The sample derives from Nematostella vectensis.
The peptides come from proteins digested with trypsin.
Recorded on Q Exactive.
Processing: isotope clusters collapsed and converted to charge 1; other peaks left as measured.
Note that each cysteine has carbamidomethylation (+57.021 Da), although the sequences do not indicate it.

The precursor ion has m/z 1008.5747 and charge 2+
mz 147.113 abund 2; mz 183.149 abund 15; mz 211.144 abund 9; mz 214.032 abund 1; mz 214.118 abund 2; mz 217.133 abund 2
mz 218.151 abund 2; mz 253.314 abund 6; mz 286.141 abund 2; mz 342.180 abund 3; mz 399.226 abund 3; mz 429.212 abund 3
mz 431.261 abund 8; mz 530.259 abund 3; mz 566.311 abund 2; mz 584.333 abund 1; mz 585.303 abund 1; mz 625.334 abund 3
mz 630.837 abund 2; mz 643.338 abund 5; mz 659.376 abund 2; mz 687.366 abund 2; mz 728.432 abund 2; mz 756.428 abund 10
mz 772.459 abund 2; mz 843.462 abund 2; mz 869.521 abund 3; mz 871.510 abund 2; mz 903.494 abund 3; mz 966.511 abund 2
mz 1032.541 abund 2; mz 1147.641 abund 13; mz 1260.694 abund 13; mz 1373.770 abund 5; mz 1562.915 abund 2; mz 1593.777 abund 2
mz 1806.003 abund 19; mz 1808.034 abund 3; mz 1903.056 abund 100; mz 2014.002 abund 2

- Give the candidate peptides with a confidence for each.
  IPPFSTLIFEVELVNVAK, probability 99%

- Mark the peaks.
  147.113 y1
183.149 a2
211.144 b2
214.118 internal VN
218.151 y2
342.180 internal PPF
429.212 internal PPFS
431.261 y4
530.259 internal PPFST
625.334 b6-H2O
643.338 b6
659.376 internal PFSTLI
728.432 a7
756.428 b7
772.459 y7
869.521 b8
871.510 y8
903.494 y16++
1147.641 y10
1806.003 y16
1903.056 y17

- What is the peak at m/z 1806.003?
  What appears at m/z 1806.003 is y16, namely the last 16 residues (PFSTLIFEVELVNVAK), charge 1+.